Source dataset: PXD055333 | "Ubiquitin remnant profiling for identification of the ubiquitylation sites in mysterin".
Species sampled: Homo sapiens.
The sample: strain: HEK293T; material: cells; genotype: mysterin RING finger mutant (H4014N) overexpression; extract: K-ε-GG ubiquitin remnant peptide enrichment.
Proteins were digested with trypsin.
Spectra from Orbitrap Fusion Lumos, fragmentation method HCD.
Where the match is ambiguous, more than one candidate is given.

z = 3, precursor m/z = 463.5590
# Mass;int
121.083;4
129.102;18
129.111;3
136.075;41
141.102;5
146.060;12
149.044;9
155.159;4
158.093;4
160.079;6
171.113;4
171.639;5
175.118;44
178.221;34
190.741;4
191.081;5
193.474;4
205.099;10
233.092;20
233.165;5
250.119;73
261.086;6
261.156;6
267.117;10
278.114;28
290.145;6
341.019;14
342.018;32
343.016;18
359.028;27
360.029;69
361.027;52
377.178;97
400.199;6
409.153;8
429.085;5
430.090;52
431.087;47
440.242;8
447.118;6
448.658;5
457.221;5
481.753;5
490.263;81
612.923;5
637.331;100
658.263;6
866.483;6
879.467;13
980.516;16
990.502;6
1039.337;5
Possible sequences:
1) NYMTK(+114.04)FLSDR [0.99]
Modifications: a diglycine remnant of ubiquitin on K5; Precursor error: -0.2 ppm; Bonds covered: 8 of 9; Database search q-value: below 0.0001; Protein: Cystathionine beta-synthase (CBS, P35520); Organism: Homo sapiens; Measured neutral mass: 1387.655 Da; Order not fixed by the main ion series: N1-Y2
Fragment annotation:
  175.118 y1
  290.145 y2
  377.178 y3
  490.263 y4
  637.331 y5
  879.467 y6
  440.242 y6²⁺
  980.516 y7
  278.114 b2
  409.153 b3
  158.093 y1-NH3
  481.753 y7-H2O²⁺
  261.086 b2-NH3
  250.119 a2
  136.075 Y immonium